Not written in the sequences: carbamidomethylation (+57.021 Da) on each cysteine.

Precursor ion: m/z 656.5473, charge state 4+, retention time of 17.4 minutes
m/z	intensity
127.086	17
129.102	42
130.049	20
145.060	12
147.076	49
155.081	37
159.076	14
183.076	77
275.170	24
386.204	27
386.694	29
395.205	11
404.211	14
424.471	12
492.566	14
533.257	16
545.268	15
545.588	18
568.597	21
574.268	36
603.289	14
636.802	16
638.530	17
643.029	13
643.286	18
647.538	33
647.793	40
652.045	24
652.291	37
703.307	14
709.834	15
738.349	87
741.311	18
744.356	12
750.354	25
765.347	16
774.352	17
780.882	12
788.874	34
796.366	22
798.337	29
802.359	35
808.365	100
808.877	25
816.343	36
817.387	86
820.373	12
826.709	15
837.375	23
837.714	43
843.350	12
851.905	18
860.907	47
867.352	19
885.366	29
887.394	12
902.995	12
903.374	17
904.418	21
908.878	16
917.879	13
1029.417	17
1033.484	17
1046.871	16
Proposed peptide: (ac)-ASEREGSGSSGTGEQKEDQKEEKQ, confident, 99%
Modified residues: acetylation on the N-terminus | Elemental formula: C102H167N33O48 | Calculated monoisotopic mass: 2622.1641 Da | Error: -1.5 ppm | Share of listed intensity explained: 70% | Cleavages seen: 15 of 23 | Observed mass: 2622.160 Da
Assigned peaks: 130.049 y1-NH3; 145.060 int. GS; 147.076 y1; 159.076 int. GT; 183.076 b2-H2O; 275.170 y2; 386.204 y3-H2O; 386.694 y6-NH3^2+; 395.205 y6^2+; 404.211 y3; 492.566 y12^3+; 533.257 y4; 545.268 y14^3+; 574.268 y15^3+; 603.289 y16^3+; 636.802 y10-NH3^2+; 652.045 prec-H2O^4+; 652.291 prec-NH3^4+; 709.834 y11^2+; 738.349 y12^2+; 741.311 b7-H2O; 765.347 y21^3+; 788.874 y13^2+; 798.337 b8-H2O; 808.365 y22^3+; 808.877 y14-NH3^2+; 816.343 b8; 817.387 y14^2+; 837.375 y23^3+; 837.714 y23^3+ 13C; 851.905 y15-H2O^2+; 860.907 y15^2+; 885.366 b9-H2O; 887.394 y7-NH3; 903.374 b9; 904.418 y16^2+; 908.878 b18-H2O^2+; 917.879 b18^2+; 1029.417 b11-H2O; 1033.484 y8

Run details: Source organism: Homo sapiens. Dissociation method: HCD.